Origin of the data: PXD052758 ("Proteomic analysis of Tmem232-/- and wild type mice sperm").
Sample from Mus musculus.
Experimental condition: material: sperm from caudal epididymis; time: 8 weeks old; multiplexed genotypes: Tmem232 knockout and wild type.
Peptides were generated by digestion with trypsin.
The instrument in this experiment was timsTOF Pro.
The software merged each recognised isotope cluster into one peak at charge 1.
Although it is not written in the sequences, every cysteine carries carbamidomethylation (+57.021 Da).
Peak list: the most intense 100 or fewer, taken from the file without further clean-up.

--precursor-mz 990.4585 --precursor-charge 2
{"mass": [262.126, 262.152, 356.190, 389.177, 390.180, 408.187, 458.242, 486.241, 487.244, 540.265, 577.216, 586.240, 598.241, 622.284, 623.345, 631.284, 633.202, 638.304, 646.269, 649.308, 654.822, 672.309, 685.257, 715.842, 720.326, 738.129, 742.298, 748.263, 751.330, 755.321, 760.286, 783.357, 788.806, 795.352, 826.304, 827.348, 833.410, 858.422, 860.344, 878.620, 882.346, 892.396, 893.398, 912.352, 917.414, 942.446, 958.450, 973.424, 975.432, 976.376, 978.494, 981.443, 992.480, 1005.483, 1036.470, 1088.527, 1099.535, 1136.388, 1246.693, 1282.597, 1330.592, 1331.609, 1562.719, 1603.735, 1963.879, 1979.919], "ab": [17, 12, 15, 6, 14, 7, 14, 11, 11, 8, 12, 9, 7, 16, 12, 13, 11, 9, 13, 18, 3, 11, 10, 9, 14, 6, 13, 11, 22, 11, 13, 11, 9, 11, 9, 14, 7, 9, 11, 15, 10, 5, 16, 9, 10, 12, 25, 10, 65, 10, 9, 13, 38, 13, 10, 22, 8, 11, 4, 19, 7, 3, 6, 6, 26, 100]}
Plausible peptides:
- FNQM(ox)LNQIPNDYHSSR [90%]
Formula: C84H126N26O28S
Source protein: Collagen alpha-1(XII) chain (Col12a1, Q60847)
Protein positions: 2925-2940
Protein's organism: Mus musculus
Peak identities: 262.152 y(2); 486.241 y(4); 649.308 y(5); 975.432 y(8); 1088.527 y(9); 1330.592 y(11); 390.180 b(3); 892.396 b(7); 1005.483 b(8); 631.284 y(5)-H2O; 981.443 parent-H2O(2+); 1979.919 parent